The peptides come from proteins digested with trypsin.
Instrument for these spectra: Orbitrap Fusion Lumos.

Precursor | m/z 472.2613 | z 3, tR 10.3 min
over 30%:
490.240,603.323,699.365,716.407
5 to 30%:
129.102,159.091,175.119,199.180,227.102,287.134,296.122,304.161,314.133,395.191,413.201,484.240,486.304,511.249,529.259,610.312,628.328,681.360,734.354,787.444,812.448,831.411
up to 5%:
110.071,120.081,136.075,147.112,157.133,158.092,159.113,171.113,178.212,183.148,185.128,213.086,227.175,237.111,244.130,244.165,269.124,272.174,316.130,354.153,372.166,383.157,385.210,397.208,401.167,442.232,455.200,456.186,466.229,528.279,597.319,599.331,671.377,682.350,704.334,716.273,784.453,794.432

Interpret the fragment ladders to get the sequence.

A precursor at m/z 472.2613 with charge 3+ means a neutral mass of 1413.762 Da.

y series from the C-terminal end, starting value H2O + H+ (19.018):
y1 175.119: +156.101 = R
y2 304.161: +129.042 = E
y3 490.240: +186.079 = W
y4 603.323: +113.083 = L/I
y5 716.407: +113.084 = L/I
y6 787.444: +71.037 = A
Whole peptide (MH+) minus the last y ion: 627.33 = an open gap

b series, read from the N-terminus, beginning at a proton (1.007):
b ion 442.232: +441.225 = an open gap
b ion 529.259: +87.027 = S
b ion 628.328: +99.069 = V
b ion 699.365: +71.037 = A
b ion 812.448: +113.083 = L/I

Together the steps give [441.225]SVALLWER, with each open stretch written as its mass. L = Leu or Ile.

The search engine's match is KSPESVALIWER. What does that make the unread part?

441.225 Da is KSPE, whose residues add up to 441.222.
Whole peptide: calculated 1413.762 Da, measured 1413.762.

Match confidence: confident, 99%
Ion assignments: int AL-CO = 157.13, y(1)-NH3 = 158.09, Imm-W = 159.09, int VA = 171.11, y(1) = 175.12, int AL = 185.13, int LI-CO = 199.18, int PE = 227.10, int LI = 227.18, y(3)-NH3++ = 237.11, y(2)-NH3 = 287.13, int SPE-H2O = 296.12, y(2) = 304.16, int SPE = 314.13, int WE = 316.13, int SPES = 401.17, int PESV = 413.20, b(4) = 442.23, int PESVA = 484.24, y(3) = 490.24, b(5)-H2O = 511.25, b(5) = 529.26, int PESVAL = 597.32, y(4) = 603.32, b(6)-H2O = 610.31, b(6) = 628.33, b(7)-H2O = 681.36, b(7) = 699.37, y(5) = 716.41, a(8) = 784.45, y(6) = 787.44, b(8)-H2O = 794.43, b(8) = 812.45